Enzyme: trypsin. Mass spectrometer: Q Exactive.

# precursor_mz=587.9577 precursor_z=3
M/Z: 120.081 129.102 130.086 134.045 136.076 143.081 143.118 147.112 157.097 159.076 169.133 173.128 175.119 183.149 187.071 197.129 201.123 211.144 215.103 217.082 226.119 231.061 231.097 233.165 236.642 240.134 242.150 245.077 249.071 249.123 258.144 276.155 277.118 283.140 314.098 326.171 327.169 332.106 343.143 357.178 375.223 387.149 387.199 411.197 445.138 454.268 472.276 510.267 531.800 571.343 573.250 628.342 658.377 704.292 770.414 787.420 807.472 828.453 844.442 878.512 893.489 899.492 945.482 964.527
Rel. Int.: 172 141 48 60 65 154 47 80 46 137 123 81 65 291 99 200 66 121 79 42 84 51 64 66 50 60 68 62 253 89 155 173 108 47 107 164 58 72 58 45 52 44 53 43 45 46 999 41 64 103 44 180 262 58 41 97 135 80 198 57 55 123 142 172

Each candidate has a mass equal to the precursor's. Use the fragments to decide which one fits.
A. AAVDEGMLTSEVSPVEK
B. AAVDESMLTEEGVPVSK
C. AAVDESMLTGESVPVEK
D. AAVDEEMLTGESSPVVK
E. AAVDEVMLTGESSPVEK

Answer: C, AAVDESMLTGESVPVEK. A count of matched b and y ions gives 10 for A, 8 for B, 15 for C, 5 for D and 8 for E.

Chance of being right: 99%
Peaks accounted for: 129.102 y1-H2O | 130.086 y1-NH3 | 143.081 b2 | 147.112 y1 | 236.642 y4^2 | 242.150 b3 | 258.144 y2-H2O | 276.155 y2 | 314.098 internal DES-H2O | 326.171 internal PVE | 327.169 internal PVE iso1 | 332.106 internal DES | 357.178 b4 | 375.223 y3 | 454.268 y4-H2O | 472.276 y4 | 571.343 y5 | 573.250 b6 | 658.377 y6 | 704.292 b7 | 787.420 y7 | 844.442 y8 | 945.482 y9